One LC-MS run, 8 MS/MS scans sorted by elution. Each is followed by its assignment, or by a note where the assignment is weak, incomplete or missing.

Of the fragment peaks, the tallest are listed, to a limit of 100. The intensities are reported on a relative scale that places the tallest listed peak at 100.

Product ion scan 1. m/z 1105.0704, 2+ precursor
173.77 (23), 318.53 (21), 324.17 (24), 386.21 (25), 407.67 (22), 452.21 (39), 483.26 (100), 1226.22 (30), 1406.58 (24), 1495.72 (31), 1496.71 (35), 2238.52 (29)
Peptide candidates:
* QTVGTIISGPMEINGINPPGGR selected as M+1 (0.55)
Labelled peaks: 483.26 -> y5 | 1495.72 -> y15 | 386.21 -> b4 | 1496.71 -> y15 isotope

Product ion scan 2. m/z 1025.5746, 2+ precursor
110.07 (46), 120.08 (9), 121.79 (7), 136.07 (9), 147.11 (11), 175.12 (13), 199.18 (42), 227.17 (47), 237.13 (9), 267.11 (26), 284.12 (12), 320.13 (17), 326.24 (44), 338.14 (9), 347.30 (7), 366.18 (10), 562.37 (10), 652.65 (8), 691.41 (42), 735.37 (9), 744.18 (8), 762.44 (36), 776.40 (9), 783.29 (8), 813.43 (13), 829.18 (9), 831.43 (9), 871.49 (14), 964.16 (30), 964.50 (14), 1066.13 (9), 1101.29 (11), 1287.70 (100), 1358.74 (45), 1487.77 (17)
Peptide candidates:
* LIVVHEAPVFLGSGAEIAAR selected as M+1 (0.90)
Labelled peaks: 175.12 -> y1 | 831.43 -> y9 | 1287.70 -> y13 | 1358.74 -> y14 | 1487.77 -> y15 | 227.17 -> b2 | 326.24 -> b3 | 562.37 -> b5 | 691.41 -> b6 | 762.44 -> b7 | 813.43 -> y9-H2O | 199.18 -> a2 | 237.13 -> int VH | 267.11 -> int HE | 320.13 -> int HEA-H2O | 338.14 -> int HEA | 366.18 -> int VHE | 110.07 -> imm(H) | 120.08 -> imm(F)

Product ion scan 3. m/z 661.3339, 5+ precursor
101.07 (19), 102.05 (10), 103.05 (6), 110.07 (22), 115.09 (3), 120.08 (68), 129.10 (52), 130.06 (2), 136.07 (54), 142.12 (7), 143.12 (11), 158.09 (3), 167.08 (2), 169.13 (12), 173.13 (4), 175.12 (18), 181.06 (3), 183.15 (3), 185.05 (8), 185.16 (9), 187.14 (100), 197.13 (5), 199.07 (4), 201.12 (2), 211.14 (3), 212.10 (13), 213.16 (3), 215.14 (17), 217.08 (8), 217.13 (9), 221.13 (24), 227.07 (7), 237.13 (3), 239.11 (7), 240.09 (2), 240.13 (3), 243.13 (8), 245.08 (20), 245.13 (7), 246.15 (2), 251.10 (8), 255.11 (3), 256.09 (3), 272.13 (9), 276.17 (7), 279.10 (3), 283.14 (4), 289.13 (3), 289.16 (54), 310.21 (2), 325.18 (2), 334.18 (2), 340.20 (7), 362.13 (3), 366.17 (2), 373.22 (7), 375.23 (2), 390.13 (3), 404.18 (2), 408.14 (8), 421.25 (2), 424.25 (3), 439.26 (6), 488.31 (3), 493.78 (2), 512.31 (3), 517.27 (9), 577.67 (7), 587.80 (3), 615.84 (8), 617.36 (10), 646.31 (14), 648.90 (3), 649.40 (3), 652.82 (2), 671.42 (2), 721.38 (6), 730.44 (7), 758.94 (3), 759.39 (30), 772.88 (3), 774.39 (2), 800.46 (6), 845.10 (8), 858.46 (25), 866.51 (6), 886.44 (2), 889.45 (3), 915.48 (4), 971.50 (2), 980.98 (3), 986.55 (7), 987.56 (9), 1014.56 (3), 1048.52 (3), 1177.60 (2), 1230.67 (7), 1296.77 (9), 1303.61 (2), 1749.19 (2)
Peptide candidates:
* TLEDYFPNKVHQQEVNEPFKVLELDNR selected as M+1 (0.85)
Labelled peaks: 175.12 -> y1 | 289.16 -> y2 | 404.18 -> y3 | 517.27 -> y4 | 646.31 -> y5 | 759.39 -> y6 | 858.46 -> y7 | 986.55 -> y8 | 493.78 -> y8 2+ | 1230.67 -> y10 | 615.84 -> y10 2+ | 915.48 -> y15 2+ | 845.10 -> y21 3+ | 215.14 -> b2 | 158.09 -> y1-NH3 | 272.13 -> y2-NH3 | 197.13 -> b2-H2O | 187.14 -> a2 | 185.16 -> int VL-CO | 212.10 -> int PN | 213.16 -> int VL | 217.08 -> int ED-CO | 217.13 -> int FP-CO | 227.07 -> int ED-H2O | 237.13 -> int VH | 243.13 -> int LE | 245.08 -> int ED | 245.13 -> int FP | 251.10 -> int DY-CO | 276.17 -> int FK | 279.10 -> int DY | 340.20 -> int PNK | 373.22 -> int PFK | 390.13 -> int EDY-H2O | 408.14 -> int EDY | 439.26 -> int PNKV | 488.31 -> int FKVL | 101.07 -> imm(Q) | 102.05 -> imm(E) | 110.07 -> imm(H) | 120.08 -> imm(F) | 136.07 -> imm(Y) | 987.56 -> y8 isotope

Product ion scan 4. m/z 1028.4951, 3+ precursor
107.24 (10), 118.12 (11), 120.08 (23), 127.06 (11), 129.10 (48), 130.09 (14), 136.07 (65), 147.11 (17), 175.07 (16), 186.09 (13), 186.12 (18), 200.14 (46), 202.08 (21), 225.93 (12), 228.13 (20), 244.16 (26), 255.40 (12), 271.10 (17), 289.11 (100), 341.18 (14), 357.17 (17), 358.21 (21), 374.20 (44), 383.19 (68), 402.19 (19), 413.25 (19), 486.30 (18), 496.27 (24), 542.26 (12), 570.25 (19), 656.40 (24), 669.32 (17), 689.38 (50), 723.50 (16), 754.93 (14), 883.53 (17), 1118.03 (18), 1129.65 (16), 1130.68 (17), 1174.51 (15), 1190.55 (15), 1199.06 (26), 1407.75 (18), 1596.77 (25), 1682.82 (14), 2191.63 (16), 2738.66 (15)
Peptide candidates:
* SSNIANVYTTDAYSGMYDFVNIGLKNPK selected as M+1 (0.90)
Labelled peaks: 147.11 -> y1 | 244.16 -> y2 | 358.21 -> y3 | 486.30 -> y4 | 656.40 -> y6 | 883.53 -> y8 | 1129.65 -> y10 | 1407.75 -> y12 | 1682.82 -> y15 | 1199.06 -> y21 2+ | 175.07 -> b2 | 289.11 -> b3 | 402.19 -> b4 | 129.10 -> y1-H2O | 130.09 -> y1-NH3 | 341.18 -> y3-NH3 | 1190.55 -> y21-NH3 2+ | 271.10 -> b3-H2O | 570.25 -> b6-NH3 | 669.32 -> b7-NH3 | 374.20 -> a4 | 186.09 -> int AN | 200.14 -> int NI-CO | 202.08 -> int SN | 228.13 -> int NI | 413.25 -> int GLKN | 120.08 -> imm(F) | 136.07 -> imm(Y)

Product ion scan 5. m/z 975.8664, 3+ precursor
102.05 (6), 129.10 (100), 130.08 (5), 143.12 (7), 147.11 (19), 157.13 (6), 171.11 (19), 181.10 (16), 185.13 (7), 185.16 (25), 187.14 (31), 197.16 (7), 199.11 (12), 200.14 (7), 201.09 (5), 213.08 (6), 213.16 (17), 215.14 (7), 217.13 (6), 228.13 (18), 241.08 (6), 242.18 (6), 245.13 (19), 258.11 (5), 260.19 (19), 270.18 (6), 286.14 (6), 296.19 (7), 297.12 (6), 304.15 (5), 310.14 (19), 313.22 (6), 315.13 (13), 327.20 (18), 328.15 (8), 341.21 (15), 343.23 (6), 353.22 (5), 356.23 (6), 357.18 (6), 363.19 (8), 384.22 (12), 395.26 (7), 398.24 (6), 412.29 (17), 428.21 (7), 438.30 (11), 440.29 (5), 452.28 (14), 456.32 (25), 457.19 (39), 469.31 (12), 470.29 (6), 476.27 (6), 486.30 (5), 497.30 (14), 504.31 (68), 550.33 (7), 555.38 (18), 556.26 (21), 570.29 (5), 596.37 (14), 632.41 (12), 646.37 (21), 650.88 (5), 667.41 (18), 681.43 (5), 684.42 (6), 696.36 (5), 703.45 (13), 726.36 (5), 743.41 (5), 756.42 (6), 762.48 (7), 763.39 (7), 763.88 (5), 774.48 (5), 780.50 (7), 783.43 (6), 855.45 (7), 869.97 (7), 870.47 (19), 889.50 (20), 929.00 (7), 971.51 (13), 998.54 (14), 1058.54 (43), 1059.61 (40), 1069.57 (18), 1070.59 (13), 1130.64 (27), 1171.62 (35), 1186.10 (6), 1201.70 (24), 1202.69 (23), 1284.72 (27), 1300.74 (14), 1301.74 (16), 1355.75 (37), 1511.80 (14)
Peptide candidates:
* TIKLVEGGAEAPTEEVVAAGLDAAKPFIK selected as M+1 (0.99)
Labelled peaks: 147.11 -> y1 | 260.19 -> y2 | 504.31 -> y4 | 632.41 -> y5 | 703.45 -> y6 | 774.48 -> y7 | 889.50 -> y8 | 1059.61 -> y10 | 1130.64 -> y11 | 1300.74 -> y13 | 650.88 -> y13 2+ | 215.14 -> b2 | 343.23 -> b3 | 456.32 -> b4 | 555.38 -> b5 | 684.42 -> b6 | 998.54 -> b10 | 1069.57 -> b11 | 763.39 -> b15 2+ | 129.10 -> y1-H2O | 130.08 -> y1-NH3 | 242.18 -> y2-H2O | 486.30 -> y4-H2O | 756.42 -> y15-NH3 2+ | 438.30 -> b4-H2O | 187.14 -> a2 | 258.11 -> int GAE | 270.18 -> int VVA | 286.14 -> int VEG | 310.14 -> int PTE-H2O | 315.13 -> int EGGA | 328.15 -> int PTE | 341.21 -> int VVAA | 357.18 -> int AGLD | 457.19 -> int PTEE | 470.29 -> int KLVE | 556.26 -> int PTEEV | 102.05 -> imm(E) | 1301.74 -> y13 isotope

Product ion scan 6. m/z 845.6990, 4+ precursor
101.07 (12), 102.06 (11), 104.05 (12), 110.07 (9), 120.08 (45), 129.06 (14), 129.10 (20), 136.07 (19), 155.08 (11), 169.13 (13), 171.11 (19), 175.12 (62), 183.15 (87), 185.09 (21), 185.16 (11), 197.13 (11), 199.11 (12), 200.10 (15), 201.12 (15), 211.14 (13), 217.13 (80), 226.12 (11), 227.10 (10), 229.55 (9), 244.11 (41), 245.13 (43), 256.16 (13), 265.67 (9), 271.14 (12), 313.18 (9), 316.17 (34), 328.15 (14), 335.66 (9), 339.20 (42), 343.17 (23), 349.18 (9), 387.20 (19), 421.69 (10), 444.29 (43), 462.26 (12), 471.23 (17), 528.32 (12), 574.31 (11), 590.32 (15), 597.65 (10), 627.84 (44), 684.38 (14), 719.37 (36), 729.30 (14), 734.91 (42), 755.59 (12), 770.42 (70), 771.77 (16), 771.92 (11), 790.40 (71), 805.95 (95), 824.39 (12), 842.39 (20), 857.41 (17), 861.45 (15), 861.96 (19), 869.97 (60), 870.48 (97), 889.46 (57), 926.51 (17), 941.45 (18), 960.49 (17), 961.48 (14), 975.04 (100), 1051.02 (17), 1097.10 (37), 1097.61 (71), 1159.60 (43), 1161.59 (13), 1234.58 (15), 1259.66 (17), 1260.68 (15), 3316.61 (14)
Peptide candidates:
* MLAALGDQGVTEPFPIQAATLPNSLAGRDVLGR selected as M+1 (0.98)
Labelled peaks: 175.12 -> y1 | 444.29 -> y4 | 627.84 -> y12 2+ | 684.38 -> y13 2+ | 734.91 -> y14 2+ | 770.42 -> y15 2+ | 805.95 -> y16 2+ | 869.97 -> y17 2+ | 926.51 -> y18 2+ | 975.04 -> y19 2+ | 1097.10 -> y21 2+ | 960.49 -> y28 3+ | 245.13 -> b2 | 316.17 -> b3 | 387.20 -> b4 | 857.41 -> b9 | 861.45 -> y17-NH3 2+ | 217.13 -> a2 | 129.06 -> int AG | 171.11 -> int LG | 183.15 -> int PI-CO | 199.11 -> int EP-CO | 200.10 -> int QA | 201.12 -> int VT | 211.14 -> int PI | 227.10 -> int EP | 256.16 -> int LAA | 313.18 -> int IQA | 328.15 -> int TEP | 339.20 -> int PIQ | 101.07 -> imm(Q) | 102.06 -> imm(E) | 104.05 -> imm(M) | 120.08 -> imm(F) | 870.48 -> y17 2+ isotope | 1097.61 -> y21 2+ isotope

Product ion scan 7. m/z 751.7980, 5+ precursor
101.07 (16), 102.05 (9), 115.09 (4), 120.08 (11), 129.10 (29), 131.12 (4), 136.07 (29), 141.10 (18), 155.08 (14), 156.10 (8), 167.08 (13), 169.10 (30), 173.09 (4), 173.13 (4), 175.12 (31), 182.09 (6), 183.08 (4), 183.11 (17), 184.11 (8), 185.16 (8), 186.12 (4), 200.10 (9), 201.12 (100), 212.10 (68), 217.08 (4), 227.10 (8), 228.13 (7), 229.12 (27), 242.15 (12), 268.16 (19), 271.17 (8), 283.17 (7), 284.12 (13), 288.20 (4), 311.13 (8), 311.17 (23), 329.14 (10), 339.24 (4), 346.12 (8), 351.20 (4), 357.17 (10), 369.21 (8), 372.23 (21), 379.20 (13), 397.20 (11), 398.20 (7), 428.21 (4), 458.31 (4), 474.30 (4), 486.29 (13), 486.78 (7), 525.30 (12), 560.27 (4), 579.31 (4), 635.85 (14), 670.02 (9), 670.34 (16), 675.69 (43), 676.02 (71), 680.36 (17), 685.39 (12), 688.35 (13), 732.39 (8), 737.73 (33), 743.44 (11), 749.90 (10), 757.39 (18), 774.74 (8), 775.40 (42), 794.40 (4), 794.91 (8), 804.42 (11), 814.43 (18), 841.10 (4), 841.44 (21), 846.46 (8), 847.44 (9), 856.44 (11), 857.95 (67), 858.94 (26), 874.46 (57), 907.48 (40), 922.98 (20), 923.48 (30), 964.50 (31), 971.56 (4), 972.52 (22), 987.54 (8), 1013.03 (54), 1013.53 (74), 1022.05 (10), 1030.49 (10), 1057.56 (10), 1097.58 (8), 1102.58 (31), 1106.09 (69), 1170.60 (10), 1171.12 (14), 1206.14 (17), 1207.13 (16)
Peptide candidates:
* KPEGIYSVIDLQAEPAVVKELDRQMNLNESVLR selected as M+1 (0.95)
* KPEGIYSVIDLQ(deam)AEPAVVKELDRQMNLNESVLR (0.05)
Labelled peaks, taking the likeliest candidate: 175.12 -> y1 | 288.20 -> y2 | 474.30 -> y4 | 680.36 -> y11 2+ | 794.40 -> y13 2+ | 858.94 -> y14 2+ | 922.98 -> y15 2+ | 972.52 -> y16 2+ | 1022.05 -> y17 2+ | 1057.56 -> y18 2+ | 1106.09 -> y19 2+ | 737.73 -> y19 3+ | 1170.60 -> y20 2+ | 1206.14 -> y21 2+ | 804.42 -> y21 3+ | 525.30 -> b5 | 688.35 -> b6 | 775.40 -> b7 | 874.46 -> b8 | 987.54 -> b9 | 1102.58 -> b10 | 856.44 -> b16 2+ | 271.17 -> y2-NH3 | 1013.03 -> y17-H2O 2+ | 1013.53 -> y17-NH3 2+ | 1097.58 -> y19-NH3 2+ | 169.10 -> b3-H2O 2+ | 670.34 -> b6-H2O | 757.39 -> b7-H2O | 379.20 -> b7-H2O 2+ | 847.44 -> b16-H2O 2+ | 846.46 -> a8 | 268.16 -> int PAV | 284.12 -> int PEG | 311.13 -> int QAE-H2O | 329.14 -> int QAE | 357.17 -> int DLQ | 397.20 -> int PEGI | 428.21 -> int DLQA | 560.27 -> int PEGIY | 101.07 -> imm(Q) | 102.05 -> imm(E) | 136.07 -> imm(Y) | 923.48 -> y15 2+ isotope

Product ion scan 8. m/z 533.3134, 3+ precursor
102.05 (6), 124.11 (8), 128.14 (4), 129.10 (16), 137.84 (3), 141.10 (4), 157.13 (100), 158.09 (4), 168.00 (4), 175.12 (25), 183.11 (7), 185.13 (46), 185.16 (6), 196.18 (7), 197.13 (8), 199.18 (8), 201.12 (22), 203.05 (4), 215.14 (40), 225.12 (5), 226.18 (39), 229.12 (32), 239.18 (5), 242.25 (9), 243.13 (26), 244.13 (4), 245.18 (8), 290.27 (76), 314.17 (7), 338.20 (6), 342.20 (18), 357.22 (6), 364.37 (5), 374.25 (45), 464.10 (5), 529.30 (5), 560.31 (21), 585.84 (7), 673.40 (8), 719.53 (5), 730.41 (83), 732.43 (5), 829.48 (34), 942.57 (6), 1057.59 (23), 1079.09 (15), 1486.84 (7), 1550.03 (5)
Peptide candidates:
* ALELLDLVGLADKAR selected as M+1 (0.99)
Labelled peaks: 175.12 -> y1 | 374.25 -> y3 | 560.31 -> y5 | 673.40 -> y6 | 730.41 -> y7 | 829.48 -> y8 | 942.57 -> y9 | 1057.59 -> y10 | 529.30 -> y10 2+ | 585.84 -> y11 2+ | 185.13 -> b2 | 314.17 -> b3 | 158.09 -> y1-NH3 | 357.22 -> y3-NH3 | 157.13 -> a2 | 201.12 -> int LD-CO | 215.14 -> int LE-CO | 225.12 -> int LE-H2O | 229.12 -> int LD | 243.13 -> int LE | 244.13 -> int DK | 342.20 -> int LLD | 102.05 -> imm(E)

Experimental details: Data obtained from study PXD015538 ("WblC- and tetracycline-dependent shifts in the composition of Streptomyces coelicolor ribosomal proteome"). The sample is from Streptomyces coelicolor A3(2). Conditions of this sample: strain: A3(2); material: 70S ribosome fraction; genotype: wild type; treatment: untreated. The digest was prepared with trypsin. Tandem mass spectra were obtained on Q Exactive by means of HCD fragmentation.